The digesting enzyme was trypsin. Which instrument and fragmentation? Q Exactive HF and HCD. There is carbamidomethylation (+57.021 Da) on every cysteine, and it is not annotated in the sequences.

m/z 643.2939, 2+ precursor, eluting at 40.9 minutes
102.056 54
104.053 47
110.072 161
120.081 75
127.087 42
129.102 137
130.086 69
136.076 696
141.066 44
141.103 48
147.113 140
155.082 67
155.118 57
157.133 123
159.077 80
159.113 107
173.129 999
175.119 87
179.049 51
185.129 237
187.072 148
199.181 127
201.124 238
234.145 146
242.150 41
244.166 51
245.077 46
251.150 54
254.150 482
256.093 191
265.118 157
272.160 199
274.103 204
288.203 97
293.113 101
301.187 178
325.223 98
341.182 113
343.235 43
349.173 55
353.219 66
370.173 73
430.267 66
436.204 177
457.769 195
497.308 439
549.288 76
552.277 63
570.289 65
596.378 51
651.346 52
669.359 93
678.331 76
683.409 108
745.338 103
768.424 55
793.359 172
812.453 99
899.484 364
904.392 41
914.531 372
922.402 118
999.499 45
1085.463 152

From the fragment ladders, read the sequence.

The 2+ precursor ion, m/z 643.2939, has neutral mass 1284.573 Da.

In the y series, reading runs from the C-terminus and begins at water plus a proton (19.018):
y1 147.113: +128.095 = K
y2 234.145: +87.032 = S
y3 349.173: +115.028 = D
y4 436.204: +87.031 = S
y5 549.288: +113.084 = L/I
y6 678.331: +129.043 = E
y7 793.359: +115.028 = D
y8 922.402: +129.043 = E
y9 1085.463: +163.061 = Y
Difference between MH+ and the last y ion: 200.12 = a gap, perhaps L/I + S, or T + V

What the steps support is {200.12}YEDELSDSK; they leave the rest open. Any L could be I.

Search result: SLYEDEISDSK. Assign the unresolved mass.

200.12: SL, 200.116 by calculation
Calculated mass 1284.572 Da; observed 1284.573 Da.

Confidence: 0.99
Matched peaks: 173.129 a2, 136.076 Y immonium, 201.124 b2, 436.204 y4, 793.359 y7, 1085.463 y9, 234.145 y2, 147.113 y1, 129.102 y1-H2O, 922.402 y8, 549.288 y5, 678.331 y6, 130.086 y1-NH3, 349.173 y3, 102.056 E immonium, 904.392 y8-H2O